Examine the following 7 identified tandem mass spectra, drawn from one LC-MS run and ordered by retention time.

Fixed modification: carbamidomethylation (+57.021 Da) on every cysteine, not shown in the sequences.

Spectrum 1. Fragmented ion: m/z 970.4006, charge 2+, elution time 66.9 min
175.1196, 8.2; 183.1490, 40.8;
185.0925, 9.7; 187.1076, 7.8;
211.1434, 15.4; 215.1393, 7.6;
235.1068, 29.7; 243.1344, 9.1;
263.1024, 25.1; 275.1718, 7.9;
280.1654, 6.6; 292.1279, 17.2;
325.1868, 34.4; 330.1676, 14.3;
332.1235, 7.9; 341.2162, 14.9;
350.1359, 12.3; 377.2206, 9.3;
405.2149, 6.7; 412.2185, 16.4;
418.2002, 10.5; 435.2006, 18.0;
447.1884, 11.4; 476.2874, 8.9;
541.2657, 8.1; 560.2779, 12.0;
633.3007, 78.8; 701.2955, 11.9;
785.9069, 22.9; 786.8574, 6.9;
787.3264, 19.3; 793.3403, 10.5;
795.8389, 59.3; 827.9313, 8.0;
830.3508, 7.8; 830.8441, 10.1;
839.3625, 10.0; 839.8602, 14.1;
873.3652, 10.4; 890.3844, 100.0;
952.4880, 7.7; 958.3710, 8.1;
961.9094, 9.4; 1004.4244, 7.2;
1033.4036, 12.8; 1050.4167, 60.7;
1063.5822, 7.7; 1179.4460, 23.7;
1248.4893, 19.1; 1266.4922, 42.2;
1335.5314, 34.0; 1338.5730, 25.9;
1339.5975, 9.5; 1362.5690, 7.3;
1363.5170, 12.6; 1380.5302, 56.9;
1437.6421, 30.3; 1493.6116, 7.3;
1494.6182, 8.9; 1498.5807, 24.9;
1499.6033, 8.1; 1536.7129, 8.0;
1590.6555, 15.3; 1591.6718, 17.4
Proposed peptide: DFSPINSECPCPTCQK - very high, 99%
Mods: only the fixed ones
Intensity explained: 71%
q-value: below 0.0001
Labelled peaks: 275.1718 -> y2 | 435.2006 -> y3 | 633.3007 -> y5 | 793.3403 -> y6 | 1179.4460 -> y9 | 1266.4922 -> y10 | 1380.5302 -> y11 | 1493.6116 -> y12 | 1590.6555 -> y13 | 795.8389 -> y13++ | 839.3625 -> y14++ | 263.1024 -> b2 | 350.1359 -> b3 | 447.1884 -> b4 | 560.2779 -> b5 | 890.3844 -> b8 | 1050.4167 -> b9 | 1248.4893 -> y10-H2O | 1363.5170 -> y11-NH3 | 787.3264 -> y13-NH3++ | 830.3508 -> y14-H2O++ | 830.8441 -> y14-NH3++ | 332.1235 -> b3-H2O | 873.3652 -> b8-NH3 | 1033.4036 -> b9-NH3 | 235.1068 -> a2 | 183.1490 -> internal-PI-CO | 185.0925 -> internal-SP | 211.1434 -> internal-PI | 325.1868 -> internal-PIN | 412.2185 -> internal-SPIN | 701.2955 -> internal-PINSEC | 839.8602 -> y14++ 13C | 1494.6182 -> y12 13C | 1591.6718 -> y13 13C

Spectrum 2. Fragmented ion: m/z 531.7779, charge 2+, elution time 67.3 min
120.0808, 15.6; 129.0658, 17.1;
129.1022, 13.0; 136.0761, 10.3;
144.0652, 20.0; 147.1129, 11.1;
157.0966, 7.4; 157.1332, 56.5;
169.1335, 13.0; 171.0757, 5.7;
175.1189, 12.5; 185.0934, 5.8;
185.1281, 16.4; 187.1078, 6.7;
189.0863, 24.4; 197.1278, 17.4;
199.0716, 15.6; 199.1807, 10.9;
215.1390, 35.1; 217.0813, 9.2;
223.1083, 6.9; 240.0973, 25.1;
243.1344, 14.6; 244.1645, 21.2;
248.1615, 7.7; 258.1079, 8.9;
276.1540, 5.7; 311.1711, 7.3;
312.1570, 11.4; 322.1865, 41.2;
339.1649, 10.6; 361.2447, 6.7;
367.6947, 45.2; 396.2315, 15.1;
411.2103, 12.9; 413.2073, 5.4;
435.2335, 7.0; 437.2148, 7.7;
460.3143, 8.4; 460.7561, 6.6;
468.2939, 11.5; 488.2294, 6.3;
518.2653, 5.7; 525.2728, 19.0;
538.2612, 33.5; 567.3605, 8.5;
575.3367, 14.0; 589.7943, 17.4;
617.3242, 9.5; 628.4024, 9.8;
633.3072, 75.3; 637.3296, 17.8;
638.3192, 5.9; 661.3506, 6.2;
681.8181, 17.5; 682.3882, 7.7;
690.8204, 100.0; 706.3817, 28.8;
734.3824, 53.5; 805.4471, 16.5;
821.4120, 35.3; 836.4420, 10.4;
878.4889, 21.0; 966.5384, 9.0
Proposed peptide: EQVMDVLTK - high, 90%
Mods: none
Intensity explained: 13%
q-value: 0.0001
Labelled peaks: 147.1129 -> y1 | 248.1615 -> y2 | 361.2447 -> y3 | 460.3143 -> y4 | 575.3367 -> y5 | 706.3817 -> y6 | 805.4471 -> y7 | 258.1079 -> b2 | 129.1022 -> y1-H2O | 240.0973 -> b2-H2O | 339.1649 -> b3-H2O

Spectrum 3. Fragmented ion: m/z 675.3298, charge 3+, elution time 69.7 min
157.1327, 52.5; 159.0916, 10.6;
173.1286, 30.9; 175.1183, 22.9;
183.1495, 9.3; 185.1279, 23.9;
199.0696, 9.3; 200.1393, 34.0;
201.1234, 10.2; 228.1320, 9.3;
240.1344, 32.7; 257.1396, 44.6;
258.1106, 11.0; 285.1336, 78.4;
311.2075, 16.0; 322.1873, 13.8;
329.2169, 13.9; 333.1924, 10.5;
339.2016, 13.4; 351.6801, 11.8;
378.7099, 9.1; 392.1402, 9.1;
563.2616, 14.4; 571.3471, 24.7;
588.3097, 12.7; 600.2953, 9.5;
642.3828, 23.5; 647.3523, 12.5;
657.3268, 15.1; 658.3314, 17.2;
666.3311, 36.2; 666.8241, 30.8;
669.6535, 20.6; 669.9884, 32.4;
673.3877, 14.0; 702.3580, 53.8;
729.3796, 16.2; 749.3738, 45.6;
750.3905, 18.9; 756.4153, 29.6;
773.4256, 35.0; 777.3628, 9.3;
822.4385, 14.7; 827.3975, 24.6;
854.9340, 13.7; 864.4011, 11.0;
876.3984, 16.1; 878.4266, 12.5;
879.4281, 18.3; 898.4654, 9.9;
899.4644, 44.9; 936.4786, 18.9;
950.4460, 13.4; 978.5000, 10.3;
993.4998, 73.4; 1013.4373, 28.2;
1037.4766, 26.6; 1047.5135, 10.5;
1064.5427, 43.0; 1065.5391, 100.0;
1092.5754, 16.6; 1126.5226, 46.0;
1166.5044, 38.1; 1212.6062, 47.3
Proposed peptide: AGSKPFNPVLGETYECVR - high, 90%
Mods: only the fixed ones
Intensity explained: 16%
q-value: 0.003
Labelled peaks: 175.1183 -> y1 | 563.2616 -> y4 | 1013.4373 -> y8 | 1126.5226 -> y9 | 588.3097 -> b6 | 702.3580 -> b7 | 351.6801 -> b7++ | 898.4654 -> b9 | 669.6535 -> precursor-NH3+++ | 669.9884 -> precursor-NH3+++ 13C

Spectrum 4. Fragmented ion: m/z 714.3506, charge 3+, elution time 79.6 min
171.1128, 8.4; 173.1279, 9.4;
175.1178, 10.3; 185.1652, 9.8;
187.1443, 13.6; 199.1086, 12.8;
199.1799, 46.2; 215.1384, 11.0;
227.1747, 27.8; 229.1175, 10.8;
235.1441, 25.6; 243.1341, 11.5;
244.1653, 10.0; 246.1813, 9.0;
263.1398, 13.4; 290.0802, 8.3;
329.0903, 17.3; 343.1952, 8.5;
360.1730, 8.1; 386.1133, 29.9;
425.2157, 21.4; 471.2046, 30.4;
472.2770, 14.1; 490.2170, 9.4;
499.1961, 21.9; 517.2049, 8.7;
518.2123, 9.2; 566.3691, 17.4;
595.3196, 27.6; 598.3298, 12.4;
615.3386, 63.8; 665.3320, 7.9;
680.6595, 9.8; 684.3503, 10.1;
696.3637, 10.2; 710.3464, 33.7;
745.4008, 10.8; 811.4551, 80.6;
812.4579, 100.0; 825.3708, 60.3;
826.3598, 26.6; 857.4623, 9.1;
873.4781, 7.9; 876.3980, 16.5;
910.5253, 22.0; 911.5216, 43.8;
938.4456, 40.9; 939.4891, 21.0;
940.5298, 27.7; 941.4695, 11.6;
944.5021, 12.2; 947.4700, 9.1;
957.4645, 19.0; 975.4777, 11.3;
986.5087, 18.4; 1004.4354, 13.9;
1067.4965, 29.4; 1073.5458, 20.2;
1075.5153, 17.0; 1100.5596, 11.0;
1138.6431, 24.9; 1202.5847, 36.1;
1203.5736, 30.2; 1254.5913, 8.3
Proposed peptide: KIPTMSTESVEIDDGLYSR - high, 90%
Mods: none
Intensity explained: 21%
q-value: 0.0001
Labelled peaks: 175.1178 -> y1 | 425.2157 -> y3 | 595.3196 -> y5 | 710.3464 -> y6 | 825.3708 -> y7 | 938.4456 -> y8 | 1067.4965 -> y9 | 975.4777 -> b9 | 1203.5736 -> b11 | 957.4645 -> b9-H2O
Probably co-isolated: LLEEAQLQDLEK [z=2] - 227.1747 -> b2 | 684.3503 -> b6 | 944.5021 -> y8 | 1073.5458 -> y9 | 1202.5847 -> y10

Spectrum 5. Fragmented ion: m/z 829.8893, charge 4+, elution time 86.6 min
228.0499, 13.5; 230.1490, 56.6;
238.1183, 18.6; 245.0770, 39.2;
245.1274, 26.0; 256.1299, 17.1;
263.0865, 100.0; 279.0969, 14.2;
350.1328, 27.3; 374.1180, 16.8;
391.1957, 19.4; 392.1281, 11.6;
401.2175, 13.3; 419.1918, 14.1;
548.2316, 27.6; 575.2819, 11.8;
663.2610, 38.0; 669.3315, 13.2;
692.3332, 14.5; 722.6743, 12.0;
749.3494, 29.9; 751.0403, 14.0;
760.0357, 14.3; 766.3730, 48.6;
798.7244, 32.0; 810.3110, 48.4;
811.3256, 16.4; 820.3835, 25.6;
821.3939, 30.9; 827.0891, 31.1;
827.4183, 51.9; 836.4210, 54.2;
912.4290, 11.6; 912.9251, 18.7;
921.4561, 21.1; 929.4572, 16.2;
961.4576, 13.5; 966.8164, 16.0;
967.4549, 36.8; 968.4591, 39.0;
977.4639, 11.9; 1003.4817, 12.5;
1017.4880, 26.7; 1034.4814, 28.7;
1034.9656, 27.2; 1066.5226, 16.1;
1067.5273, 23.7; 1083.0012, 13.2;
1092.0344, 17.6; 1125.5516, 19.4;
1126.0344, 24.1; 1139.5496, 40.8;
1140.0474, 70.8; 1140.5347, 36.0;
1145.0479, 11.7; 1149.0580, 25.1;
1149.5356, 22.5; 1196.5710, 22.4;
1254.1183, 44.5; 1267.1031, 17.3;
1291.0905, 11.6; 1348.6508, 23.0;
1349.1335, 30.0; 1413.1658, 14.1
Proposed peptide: TKPFPWGDGNHTLFHNPHVNPLPTGYEDE - high, 90%
Mods: none
Intensity explained: 52%
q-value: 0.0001
Labelled peaks: 263.0865 -> y2 | 392.1281 -> y3 | 810.3110 -> y7 | 230.1490 -> b2 | 929.4572 -> b8 | 1092.0344 -> b19++ | 1149.0580 -> b20++ | 766.3730 -> b20+++ | 798.7244 -> b21+++ | 1254.1183 -> b22++ | 836.4210 -> b22+++ | 921.4561 -> b25+++ | 245.0770 -> y2-H2O | 374.1180 -> y3-H2O | 1413.1658 -> y25-H2O++ | 912.4290 -> b8-NH3 | 968.4591 -> b9-H2O | 1140.0474 -> b20-H2O++ | 1140.5347 -> b20-NH3++ | 238.1183 -> internal-PTG-H2O | 245.1274 -> internal-PF | 256.1299 -> internal-PTG | 350.1328 -> internal-GYE | 419.1918 -> internal-PTGY | 548.2316 -> internal-PTGYE | 663.2610 -> internal-PTGYED

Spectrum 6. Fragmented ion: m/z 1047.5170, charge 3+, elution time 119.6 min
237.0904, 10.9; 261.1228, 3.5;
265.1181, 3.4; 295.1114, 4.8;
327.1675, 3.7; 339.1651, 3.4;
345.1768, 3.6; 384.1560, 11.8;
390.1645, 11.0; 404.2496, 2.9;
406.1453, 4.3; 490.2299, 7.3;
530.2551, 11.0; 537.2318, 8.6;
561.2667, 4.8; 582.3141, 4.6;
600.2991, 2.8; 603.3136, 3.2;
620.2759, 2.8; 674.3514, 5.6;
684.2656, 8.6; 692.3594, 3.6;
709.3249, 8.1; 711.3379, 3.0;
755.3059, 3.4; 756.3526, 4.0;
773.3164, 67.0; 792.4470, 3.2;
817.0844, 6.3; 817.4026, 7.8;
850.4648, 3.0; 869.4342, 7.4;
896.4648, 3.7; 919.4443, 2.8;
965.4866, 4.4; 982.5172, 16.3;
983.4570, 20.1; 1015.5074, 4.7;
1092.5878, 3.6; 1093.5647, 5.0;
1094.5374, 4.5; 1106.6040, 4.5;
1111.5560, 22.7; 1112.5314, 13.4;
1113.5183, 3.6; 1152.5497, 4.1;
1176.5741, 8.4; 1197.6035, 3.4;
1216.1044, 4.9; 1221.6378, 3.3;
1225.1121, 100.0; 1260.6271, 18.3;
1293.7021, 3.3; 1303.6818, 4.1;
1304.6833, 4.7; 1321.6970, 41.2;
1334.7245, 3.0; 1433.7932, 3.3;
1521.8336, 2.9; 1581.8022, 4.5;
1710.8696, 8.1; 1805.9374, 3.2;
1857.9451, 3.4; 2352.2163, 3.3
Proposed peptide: GSVTYIAPPGNYDASDVVLELEFEGIKEK - high, 90%
Mods: none
Intensity explained: 31%
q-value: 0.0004
Labelled peaks: 404.2496 -> y3 | 850.4648 -> y7 | 1092.5878 -> y9 | 1221.6378 -> y10 | 1334.7245 -> y11 | 1433.7932 -> y12 | 1805.9374 -> y16 | 1176.5741 -> y21++ | 1225.1121 -> y22++ | 1260.6271 -> y23++ | 345.1768 -> b4 | 692.3594 -> b7 | 1216.1044 -> y22-H2O++ | 327.1675 -> b4-H2O | 490.2299 -> b5-H2O | 603.3136 -> b6-H2O | 674.3514 -> b7-H2O
Probably co-isolated: TNGKEPELLEPIPYEFM[Oxidation]A [z=2] - 237.0904 -> y2 | 384.1560 -> y3 | 530.2551 -> b5 | 756.3526 -> b7 | 773.3164 -> y6 | 869.4342 -> b8 | 982.5172 -> b9 | 983.4570 -> y8 | 1111.5560 -> b10 | 1321.6970 -> b12

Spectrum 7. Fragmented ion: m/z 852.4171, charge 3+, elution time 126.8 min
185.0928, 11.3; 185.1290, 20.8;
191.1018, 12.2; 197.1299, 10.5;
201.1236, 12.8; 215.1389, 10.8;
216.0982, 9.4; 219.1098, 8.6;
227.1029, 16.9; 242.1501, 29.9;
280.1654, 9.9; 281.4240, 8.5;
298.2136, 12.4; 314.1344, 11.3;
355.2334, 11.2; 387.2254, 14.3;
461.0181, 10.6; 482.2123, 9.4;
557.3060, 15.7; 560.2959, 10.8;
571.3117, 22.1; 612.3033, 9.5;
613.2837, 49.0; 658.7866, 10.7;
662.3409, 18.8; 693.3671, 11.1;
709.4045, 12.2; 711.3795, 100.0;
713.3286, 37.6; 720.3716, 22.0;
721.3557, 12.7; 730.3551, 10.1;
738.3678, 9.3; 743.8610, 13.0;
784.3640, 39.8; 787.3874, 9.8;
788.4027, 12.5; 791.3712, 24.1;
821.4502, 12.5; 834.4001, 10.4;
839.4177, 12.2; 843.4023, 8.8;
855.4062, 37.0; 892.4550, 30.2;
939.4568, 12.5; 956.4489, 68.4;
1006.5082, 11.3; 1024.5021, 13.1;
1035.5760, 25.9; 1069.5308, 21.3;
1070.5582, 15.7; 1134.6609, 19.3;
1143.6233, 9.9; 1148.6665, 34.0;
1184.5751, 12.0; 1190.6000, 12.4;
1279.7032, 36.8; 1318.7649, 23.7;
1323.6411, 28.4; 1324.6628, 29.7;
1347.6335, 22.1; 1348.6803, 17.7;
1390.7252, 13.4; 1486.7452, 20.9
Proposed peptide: ERQPTVPESLADYITAAYVEM[Oxidation]R - high, 90%
Mods: oxidation on M21
Intensity explained: 44%
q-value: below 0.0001
Labelled peaks: 713.3286 -> y5 | 784.3640 -> y6 | 855.4062 -> y7 | 956.4489 -> y8 | 1069.5308 -> y9 | 1347.6335 -> y11 | 612.3033 -> b5 | 711.3795 -> b6 | 1024.5021 -> b9 | 1323.6411 -> b12 | 662.3409 -> b12++ | 743.8610 -> b13++ | 892.4550 -> y8-CH4SO | 693.3671 -> b6-H2O | 1006.5082 -> b9-H2O | 560.2959 -> b10-H2O++ | 1190.6000 -> b11-H2O | 314.1344 -> internal-PES | 613.2837 -> internal-PESLAD

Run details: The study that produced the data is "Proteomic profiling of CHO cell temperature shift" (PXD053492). The sample material stems from Cricetulus griseus. Digestion was done with trypsin. The instrument in this experiment was Orbitrap Eclipse; ions were fragmented by HCD.